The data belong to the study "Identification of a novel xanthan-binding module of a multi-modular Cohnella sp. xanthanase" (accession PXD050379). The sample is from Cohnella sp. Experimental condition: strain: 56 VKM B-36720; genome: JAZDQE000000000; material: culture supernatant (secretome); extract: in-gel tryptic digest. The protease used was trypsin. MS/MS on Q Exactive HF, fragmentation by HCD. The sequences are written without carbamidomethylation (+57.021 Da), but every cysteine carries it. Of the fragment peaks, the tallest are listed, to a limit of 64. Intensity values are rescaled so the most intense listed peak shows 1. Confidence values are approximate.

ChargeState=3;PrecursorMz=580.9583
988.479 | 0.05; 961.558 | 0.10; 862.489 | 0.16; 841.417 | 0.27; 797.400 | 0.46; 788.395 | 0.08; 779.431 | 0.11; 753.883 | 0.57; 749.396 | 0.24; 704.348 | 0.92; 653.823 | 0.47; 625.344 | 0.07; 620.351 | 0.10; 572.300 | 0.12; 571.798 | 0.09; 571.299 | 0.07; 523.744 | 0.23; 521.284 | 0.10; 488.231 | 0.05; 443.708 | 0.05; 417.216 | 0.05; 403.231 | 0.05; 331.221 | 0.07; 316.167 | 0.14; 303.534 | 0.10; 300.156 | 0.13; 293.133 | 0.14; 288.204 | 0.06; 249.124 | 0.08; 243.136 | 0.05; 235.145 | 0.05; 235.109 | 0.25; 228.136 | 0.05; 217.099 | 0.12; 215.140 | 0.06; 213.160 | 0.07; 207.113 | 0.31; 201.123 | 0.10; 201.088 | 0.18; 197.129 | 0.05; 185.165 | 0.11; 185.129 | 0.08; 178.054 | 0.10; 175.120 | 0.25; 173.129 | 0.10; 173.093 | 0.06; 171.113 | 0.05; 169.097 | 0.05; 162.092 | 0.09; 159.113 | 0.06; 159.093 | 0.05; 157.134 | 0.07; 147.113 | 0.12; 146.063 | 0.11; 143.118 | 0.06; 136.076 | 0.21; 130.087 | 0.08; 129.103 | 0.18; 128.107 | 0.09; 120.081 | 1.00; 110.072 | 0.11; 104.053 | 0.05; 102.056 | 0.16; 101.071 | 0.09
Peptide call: FSVTFLAAGEEEERR 0.99
Chemical formula: C76H117N21O26
Neutral mass: 1739.853 Da
Residues the ladder does not order: F5-L6, A8-E13
What each peak is: E immonium at 102.056, F immonium at 120.081, int. LA-28 at 157.134, int. VT-28 at 173.129, y_1 at 175.120, int. LA at 185.129, int. VT at 201.123, a_2 at 207.113, b_2-18 at 217.099, b_2 at 235.109, int. TF at 249.124, b_3-18 at 316.167, y_2 at 331.221, b_4-18 at 417.216, y_7-18^2 at 443.708, y_8^2 at 488.231, y_9^2 at 523.744, y_4-18 at 571.299, y_11^2 at 653.823, y_12^2 at 704.348, y_13^2 at 753.883, y_14-18^2 at 788.395, y_14^2 at 797.400